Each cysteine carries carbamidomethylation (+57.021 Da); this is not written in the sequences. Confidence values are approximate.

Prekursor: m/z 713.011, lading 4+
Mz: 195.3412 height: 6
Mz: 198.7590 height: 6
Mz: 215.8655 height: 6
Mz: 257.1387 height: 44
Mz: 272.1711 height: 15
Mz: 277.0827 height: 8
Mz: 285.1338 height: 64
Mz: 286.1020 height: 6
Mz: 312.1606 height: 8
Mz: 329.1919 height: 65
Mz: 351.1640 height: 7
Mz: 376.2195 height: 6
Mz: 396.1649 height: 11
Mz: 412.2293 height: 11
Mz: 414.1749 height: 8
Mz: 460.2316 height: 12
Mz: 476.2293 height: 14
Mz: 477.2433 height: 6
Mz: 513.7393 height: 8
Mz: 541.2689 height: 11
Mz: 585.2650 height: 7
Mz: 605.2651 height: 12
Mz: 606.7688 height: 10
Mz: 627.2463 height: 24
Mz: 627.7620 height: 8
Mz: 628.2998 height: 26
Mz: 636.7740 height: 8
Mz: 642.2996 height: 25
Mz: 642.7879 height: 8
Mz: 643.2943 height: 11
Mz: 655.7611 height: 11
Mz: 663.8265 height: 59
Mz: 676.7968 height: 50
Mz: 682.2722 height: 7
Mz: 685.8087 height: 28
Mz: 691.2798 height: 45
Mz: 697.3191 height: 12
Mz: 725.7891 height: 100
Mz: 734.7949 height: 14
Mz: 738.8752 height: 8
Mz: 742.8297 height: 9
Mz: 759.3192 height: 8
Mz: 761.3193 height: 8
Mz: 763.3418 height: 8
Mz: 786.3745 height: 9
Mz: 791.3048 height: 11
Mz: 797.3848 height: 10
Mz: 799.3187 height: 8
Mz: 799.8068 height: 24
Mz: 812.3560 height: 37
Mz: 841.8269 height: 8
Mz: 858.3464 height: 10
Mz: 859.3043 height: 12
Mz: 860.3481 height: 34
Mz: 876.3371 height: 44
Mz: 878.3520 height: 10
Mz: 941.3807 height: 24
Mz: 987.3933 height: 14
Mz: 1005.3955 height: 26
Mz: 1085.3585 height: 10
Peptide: HFES[+79.9663]TGRASAEGASM[+15.9949]MEDS[+79.9663]SEM[+15.9949]GPR [0.25]; else HFES[+79.9663]TGRASAEGASM[+15.9949]MEDSS[+79.9663]EM[+15.9949]GPR [0.20]; else HFESTGRAS[+79.9663]AEGASM[+15.9949]MEDS[+79.9663]SEM[+15.9949]GPR [0.20]; else HFESTGRAS[+79.9663]AEGASM[+15.9949]MEDSS[+79.9663]EM[+15.9949]GPR [0.15]
Too few site-determining ions to place the modification firmly.
Precursor neutral mass: 2848.015 Da
Ions assigned, taking the likeliest candidate:
a2	257.14
y2	272.17
int. EM[+15.9949]	277.08
b2	285.13
y3	329.19
b3-H2O	396.16
y4-CH4SO	412.23
b3	414.17
y4	476.23
b10-H3PO4 2+	513.74
y5-CH4SO	541.27
y5	605.27
b12-H3PO4 2+	606.77
b11 2+	627.25
y6-CH4SO	628.30
b12 2+	655.76
b13-H2O 2+	682.27
b14-H3PO4 2+	685.81
b13 2+	691.28
b14-H2O 2+	725.79
b14 2+	734.79
b15-H3PO4 2+	759.32
y7-H3PO4	761.32
b15-NH3 2+	799.81
y7	859.30
y9-H3PO4	1005.40
y9-H2O	1085.36

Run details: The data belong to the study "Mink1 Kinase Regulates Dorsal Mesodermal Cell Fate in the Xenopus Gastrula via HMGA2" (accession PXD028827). The sample comes from Xenopus tropicalis. The sample: material: whole embryo lysate, soluble fraction; genotype: mink1 crispant; treatment: Cas9 with mink1 sgRNA injection; time: stage 11.5. Note that the instrument was LTQ Orbitrap Elite.